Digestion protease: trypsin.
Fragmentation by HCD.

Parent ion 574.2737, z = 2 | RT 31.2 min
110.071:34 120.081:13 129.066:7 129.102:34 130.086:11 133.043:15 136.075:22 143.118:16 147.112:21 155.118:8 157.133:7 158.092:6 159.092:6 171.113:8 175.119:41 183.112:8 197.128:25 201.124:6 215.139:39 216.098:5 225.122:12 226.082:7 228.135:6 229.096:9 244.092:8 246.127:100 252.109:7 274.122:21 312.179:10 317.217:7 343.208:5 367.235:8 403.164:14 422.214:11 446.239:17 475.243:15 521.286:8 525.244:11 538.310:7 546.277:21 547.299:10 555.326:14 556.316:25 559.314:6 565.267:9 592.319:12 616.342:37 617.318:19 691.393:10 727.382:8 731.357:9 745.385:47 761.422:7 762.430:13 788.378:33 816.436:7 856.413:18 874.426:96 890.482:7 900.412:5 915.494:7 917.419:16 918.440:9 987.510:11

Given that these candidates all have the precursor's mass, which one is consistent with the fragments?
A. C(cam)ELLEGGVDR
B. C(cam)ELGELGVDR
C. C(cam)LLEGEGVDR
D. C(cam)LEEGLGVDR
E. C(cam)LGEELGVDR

Answer D: C(cam)LEEGLGVDR. The matched b and y ions number 5 for A, 6 for B, 5 for C, 9 for D and 6 for E.

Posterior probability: 0.99
Annotated peaks:
- a2, 246.127
- y8, 874.426
- y7, 745.385
- y1, 175.119
- y6, 616.342
- b2, 274.122
- y8-H2O, 856.413
- y4, 446.239
- GL-CO internal, 143.118
- a1, 133.043
- b3, 403.164
- y9, 987.510
- prec-H2O^2, 565.267
- GL internal, 171.113
- y1-NH3, 158.092
- y5, 559.314
- GLG internal, 228.135